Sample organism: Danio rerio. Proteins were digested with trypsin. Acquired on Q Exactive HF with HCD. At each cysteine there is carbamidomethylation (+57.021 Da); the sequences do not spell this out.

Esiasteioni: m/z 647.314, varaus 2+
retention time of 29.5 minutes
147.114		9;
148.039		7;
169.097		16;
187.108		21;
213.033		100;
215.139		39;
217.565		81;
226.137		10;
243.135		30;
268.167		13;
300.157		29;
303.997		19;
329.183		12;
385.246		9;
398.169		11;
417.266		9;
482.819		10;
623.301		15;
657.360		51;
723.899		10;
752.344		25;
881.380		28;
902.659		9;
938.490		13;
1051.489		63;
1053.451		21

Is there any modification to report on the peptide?
No, there is none to report.

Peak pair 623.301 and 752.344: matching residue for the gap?
Gap 129.043: glutamate (E), residue mass 129.043.

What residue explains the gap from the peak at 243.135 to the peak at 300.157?
Gap: 57.022 | Match: glycine (G) | Residue mass: 57.021

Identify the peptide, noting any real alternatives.
LEGLEETGSGSSK
Confidence: confident, 99%

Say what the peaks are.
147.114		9 [y1];
148.039		7 [n/a];
169.097		16 [n/a];
187.108		21 [n/a];
213.033		100 [n/a];
215.139		39 [a2];
217.565		81 [n/a];
226.137		10 [n/a];
243.135		30 [b2];
268.167		13 [n/a];
300.157		29 [b3];
303.997		19 [n/a];
329.183		12 [n/a];
385.246		9 [n/a];
398.169		11 [n/a];
417.266		9 [n/a];
482.819		10 [n/a];
623.301		15 [y7];
657.360		51 [n/a];
723.899		10 [n/a];
752.344		25 [y8];
881.380		28 [y9];
902.659		9 [n/a];
938.490		13 [n/a];
1051.489		63 [y11];
1053.451		21 [n/a]

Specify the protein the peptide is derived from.
Interferon-inducible double-stranded RNA-dependent protein kinase activator A homolog (prkra, B0V3F8), residues 138 to 150.

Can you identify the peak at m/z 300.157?
The signal at m/z 300.157 is annotated b3: the first 3 residues (LEG), charge 1+.